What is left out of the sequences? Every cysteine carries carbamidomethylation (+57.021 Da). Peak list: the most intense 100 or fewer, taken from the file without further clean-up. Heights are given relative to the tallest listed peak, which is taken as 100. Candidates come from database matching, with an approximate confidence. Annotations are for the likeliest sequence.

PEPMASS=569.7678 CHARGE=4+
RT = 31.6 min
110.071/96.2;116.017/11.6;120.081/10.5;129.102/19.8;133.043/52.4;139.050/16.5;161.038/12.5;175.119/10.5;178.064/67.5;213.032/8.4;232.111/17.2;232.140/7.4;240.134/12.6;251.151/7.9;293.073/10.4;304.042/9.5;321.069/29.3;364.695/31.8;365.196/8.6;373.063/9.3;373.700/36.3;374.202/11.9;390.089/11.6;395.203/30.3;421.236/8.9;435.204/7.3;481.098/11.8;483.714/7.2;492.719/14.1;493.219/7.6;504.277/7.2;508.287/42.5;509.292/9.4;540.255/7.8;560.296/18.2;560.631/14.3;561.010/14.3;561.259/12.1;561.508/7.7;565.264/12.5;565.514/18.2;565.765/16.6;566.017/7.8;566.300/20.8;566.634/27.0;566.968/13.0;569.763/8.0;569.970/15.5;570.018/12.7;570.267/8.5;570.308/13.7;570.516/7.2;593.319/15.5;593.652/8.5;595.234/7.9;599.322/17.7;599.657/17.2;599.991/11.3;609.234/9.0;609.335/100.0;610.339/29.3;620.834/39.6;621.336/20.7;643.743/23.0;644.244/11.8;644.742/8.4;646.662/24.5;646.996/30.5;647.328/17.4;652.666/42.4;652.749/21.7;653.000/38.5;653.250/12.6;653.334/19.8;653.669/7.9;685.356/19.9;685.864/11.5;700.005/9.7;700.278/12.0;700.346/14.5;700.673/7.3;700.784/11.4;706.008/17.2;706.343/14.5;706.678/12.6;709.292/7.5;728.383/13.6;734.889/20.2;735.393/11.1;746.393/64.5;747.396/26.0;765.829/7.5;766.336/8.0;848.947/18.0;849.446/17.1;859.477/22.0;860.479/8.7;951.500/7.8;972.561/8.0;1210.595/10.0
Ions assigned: y1+ +R 175.12 | y2+ +G 232.14 | y3+ +Y 395.20 | y4+ +L 508.29 | y5+ +T 609.34 | y6+ +H 746.39 | y6++ 373.70 | y7+ +L 859.48 | y8+ +L 972.56 | y13+++ 504.28 | y15++ +AD 848.95 | y15+++ 566.30 | y16+++ +V 599.32 | y17+++ +C 652.67 | y18+++ +C 706.01 | b2+ +CC 321.07 | b3+ +C 481.10 | b10++ 609.23 | b11++ +S 652.75 | b12++ +L 709.29 | b13++ +L 765.83 | y6-H2O+ 728.38 | y6-H2O++ 364.70 | y7-H2O++ 421.24 | b11-H2O++ 643.74 | a1+ 133.04 | a2+ 293.07 | prec-H2O++++ 565.26 | prec-NH3++++ 565.51 | prec++++ 569.76 | internal-LH 251.15 | imm(H) 110.07 | y6-H2O++ 13C 365.20 | y6++ 13C 374.20 | y4+ 13C 509.29 | prec-NH3++++ 13C 565.77 | prec-NH3++++ 13C2 566.02 | y15+++ 13C 566.63 | y15+++ 13C2 566.97 | prec++++ 13C 570.02 | prec++++ 13C2 570.27 | prec++++ 13C3 570.52 | y16+++ 13C 599.66 | y16+++ 13C2 599.99 | y5+ 13C 610.34 | b11-H2O++ 13C 644.24 | b11-H2O++ 13C2 644.74 | y17+++ 13C 653.00 | b11++ 13C 653.25 | y17+++ 13C2 653.33 | y17+++ 13C3 653.67 | y18+++ 13C 706.34 | y18+++ 13C2 706.68 | y6+ 13C 747.40 | b13++ 13C 766.34 | y15++ 13C 849.45 | y7+ 13C 860.48
Suggested sequence: CCCVADRTGHSLLHTLYGR 99%
Modifications: only the fixed ones
Formula: C93H150N32O29S3
Monoisotopic mass: 2275.0409 Da
Precursor error: +0.5 ppm
Bonds covered: 14 of 18
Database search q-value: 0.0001
Taxon: Homo sapiens
Stretches of unproven order: A5-D6, R7-H10

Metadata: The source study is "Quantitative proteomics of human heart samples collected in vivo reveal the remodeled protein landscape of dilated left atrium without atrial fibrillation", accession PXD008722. The sample was prepared from Homo sapiens. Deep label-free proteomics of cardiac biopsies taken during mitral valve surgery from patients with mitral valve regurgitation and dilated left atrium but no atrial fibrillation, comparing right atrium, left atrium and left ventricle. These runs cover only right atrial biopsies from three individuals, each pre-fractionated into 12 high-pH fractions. Sample details: material: right atrium biopsy; clinical group: mitral valve regurgitation; fraction: 5. The digesting enzyme was trypsin. Acquisition: HCD on Q Exactive.